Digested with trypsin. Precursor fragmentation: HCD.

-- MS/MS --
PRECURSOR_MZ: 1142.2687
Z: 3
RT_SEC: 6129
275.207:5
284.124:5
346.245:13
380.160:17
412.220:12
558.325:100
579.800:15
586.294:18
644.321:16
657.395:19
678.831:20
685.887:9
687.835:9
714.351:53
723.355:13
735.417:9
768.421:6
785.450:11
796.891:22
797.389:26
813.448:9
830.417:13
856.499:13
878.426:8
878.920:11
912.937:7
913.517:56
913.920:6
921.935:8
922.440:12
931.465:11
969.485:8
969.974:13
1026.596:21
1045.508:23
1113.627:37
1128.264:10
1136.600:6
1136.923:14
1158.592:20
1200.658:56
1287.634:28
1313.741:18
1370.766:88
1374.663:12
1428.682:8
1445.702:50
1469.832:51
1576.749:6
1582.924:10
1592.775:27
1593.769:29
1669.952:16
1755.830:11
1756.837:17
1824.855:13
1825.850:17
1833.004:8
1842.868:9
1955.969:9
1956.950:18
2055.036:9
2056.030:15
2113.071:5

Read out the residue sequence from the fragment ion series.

The precursor sits at m/z 1142.2687 with charge 3+, so the neutral mass is 3423.784 Da.

y series, C-terminal residue first, counted from water plus a proton (19.018):
y2 275.207: +256.189 = perhaps K + K
y3 346.245: +71.038 = A
y5 558.325: +212.080 = a gap that may be D + P (this step gives no order)
y6 657.395: +99.070 = V
y7 785.450: +128.055 = Q
y8 856.499: +71.049 = A
y9 913.517: +57.018 = G
y10 1026.596: +113.079 = L/I
y11 1113.627: +87.031 = S
y12 1200.658: +87.031 = S
y13 1313.741: +113.083 = L/I
y14 1370.766: +57.025 = G
y15 1469.832: +99.066 = V
y16 1582.924: +113.092 = L/I
y17 1669.952: +87.028 = S
y18 1833.004: +163.052 = Y
MH+ exceeds the last y ion by 1591.79, corresponding to an unassigned stretch

b series read N-terminus first; origin at a proton (1.007):
b? 586.294: +585.287 = an unassigned stretch
b? 830.417: +244.123 = a gap that may be F + P, or L/I + M (this step gives no order)
b? 931.465: +101.048 = T
b? 1045.508: +114.043 = N
b? 1158.592: +113.084 = L/I
b? 1287.634: +129.042 = E
b? 1374.663: +87.029 = S
b? 1445.702: +71.039 = A
b? 1592.775: +147.073 = F
b? 1755.830: +163.055 = Y
b? 1842.868: +87.038 = S
b? 1955.969: +113.101 = L/I
b? 2055.036: +99.067 = V

Reading, N- to C-terminus: <gap 585.287><gap 244.123>TNLESAFYSLVGLSSLGAQV<gap 212.080>A<gap 256.189> (unresolved stretches are given as masses). Any L could be I.

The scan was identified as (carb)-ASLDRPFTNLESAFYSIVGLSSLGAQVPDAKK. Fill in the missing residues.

Gap 585.287 -> (carb)-ASLDR (585.287)
Gap 244.123 -> PF (244.121)
Gap 212.080 -> PD (212.080)
Gap 256.189 -> KK (256.190)
Whole peptide: calculated 3423.767 Da, measured 3423.784.

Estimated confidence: secure
Fragment ions: y2 (275.21); internal PDA (284.12); y3 (346.25); internal PDAK (412.22); y5 (558.33); b10^2+ (579.80); b5 (586.29); b11^2+ (644.32); y6 (657.40); b12-H2O^2+ (678.83); y14^2+ (685.89); b12^2+ (687.84); b13-H2O^2+ (714.35); b13^2+ (723.36); y15^2+ (735.42); y7-NH3 (768.42); y7 (785.45); b14^2+ (796.89); b14^2+ isotope (797.39); b7 (830.42); y8 (856.50); b15^2+ (878.43); b16-H2O^2+ (912.94); y9 (913.52); b16^2+ (921.94); b16^2+ isotope (922.44); b8 (931.47); b17-H2O^2+ (969.49); b17-NH3^2+ (969.97); y10 (1026.60); b9 (1045.51); y11 (1113.63); parent-NH3^3+ (1136.60); b10 (1158.59); y12 (1200.66); b11 (1287.63); y13 (1313.74); y14 (1370.77); b12 (1374.66); b13-NH3 (1428.68); b13 (1445.70); y15 (1469.83); y16 (1582.92); b14 (1592.78); b14 isotope (1593.77); y17 (1669.95); b15 (1755.83); b15 isotope (1756.84); b16-H2O (1824.86); b16-NH3 (1825.85); y18 (1833.00); b16 (1842.87); b17 (1955.97); b18 (2055.04); b18 isotope (2056.03)